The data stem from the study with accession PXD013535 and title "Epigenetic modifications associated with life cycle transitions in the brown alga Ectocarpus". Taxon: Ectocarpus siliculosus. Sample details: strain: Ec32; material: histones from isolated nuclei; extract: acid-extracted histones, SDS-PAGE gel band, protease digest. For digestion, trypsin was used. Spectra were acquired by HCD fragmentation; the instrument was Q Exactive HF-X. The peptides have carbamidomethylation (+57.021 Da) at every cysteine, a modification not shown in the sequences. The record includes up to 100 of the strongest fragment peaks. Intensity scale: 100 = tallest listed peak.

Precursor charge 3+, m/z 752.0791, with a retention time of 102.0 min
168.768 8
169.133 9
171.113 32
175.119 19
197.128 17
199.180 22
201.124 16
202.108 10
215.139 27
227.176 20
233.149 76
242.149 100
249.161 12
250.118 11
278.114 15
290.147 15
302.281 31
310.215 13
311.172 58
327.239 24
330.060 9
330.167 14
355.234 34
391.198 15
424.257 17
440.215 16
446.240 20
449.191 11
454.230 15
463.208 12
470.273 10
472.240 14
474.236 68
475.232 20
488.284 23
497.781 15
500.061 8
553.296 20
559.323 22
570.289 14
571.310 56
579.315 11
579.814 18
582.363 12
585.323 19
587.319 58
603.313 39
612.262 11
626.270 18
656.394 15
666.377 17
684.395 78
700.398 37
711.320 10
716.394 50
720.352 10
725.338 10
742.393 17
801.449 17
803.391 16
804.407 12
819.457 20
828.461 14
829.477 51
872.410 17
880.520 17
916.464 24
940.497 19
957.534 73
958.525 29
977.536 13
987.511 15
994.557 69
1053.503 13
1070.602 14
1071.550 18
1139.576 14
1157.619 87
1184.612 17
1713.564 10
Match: ILQNLCGGTNIIQLLDVVRD
How sure: 99%
Could also be: none found
Mods: only the fixed ones
Molecular formula: C97H168N28O31S
Calculated mass: 2253.2151 Da
Taxon: Ectocarpus siliculosus
Precursor neutral mass: 2253.215 Da
Peaks accounted for: 957.534 y8, 829.477 y7, 716.394 y6, 603.313 y5, 355.234 b3, 327.239 a3, 488.284 y4, 199.180 a2, 227.176 b2, 742.393 b6, 1184.612 b11, 290.147 y2, 582.363 b5, 470.273 y4-H2O